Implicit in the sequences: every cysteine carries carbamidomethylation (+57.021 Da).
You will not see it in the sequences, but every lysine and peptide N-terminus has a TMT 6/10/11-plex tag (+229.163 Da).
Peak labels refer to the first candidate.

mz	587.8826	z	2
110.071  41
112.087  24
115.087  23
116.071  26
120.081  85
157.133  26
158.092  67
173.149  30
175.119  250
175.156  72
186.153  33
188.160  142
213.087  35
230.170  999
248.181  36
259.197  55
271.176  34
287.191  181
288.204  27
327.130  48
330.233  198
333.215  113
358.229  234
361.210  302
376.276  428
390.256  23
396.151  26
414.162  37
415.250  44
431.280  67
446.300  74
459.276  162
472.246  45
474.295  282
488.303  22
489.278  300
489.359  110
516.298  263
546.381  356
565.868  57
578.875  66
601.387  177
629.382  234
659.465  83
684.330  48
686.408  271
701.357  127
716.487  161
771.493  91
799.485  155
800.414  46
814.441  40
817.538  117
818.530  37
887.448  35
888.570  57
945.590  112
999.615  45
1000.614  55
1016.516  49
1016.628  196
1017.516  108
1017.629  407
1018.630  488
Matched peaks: 376.276 y1, 489.359 y2, 546.381 y3, 659.465 y4, 330.233 y4 2+, 716.487 y5, 817.538 y6, 888.570 y7, 287.191 b1, 358.229 b2, 459.276 b3, 516.298 b4, 629.382 b5, 686.408 b6, 799.485 b7, 259.197 a1, 431.280 a3, 488.303 a4, 601.387 a5, 771.493 a7, 578.875 precursor-H2O 2+, 230.170 tag ion
Best match: GATGLGLK (99%)
Modified residues: only the fixed ones; Elemental formula: C47[13C]8H97N11[15N]2O14; Explained intensity: 52%; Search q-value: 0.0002; Residues the ladder does not order: none

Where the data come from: Digestion protease: trypsin.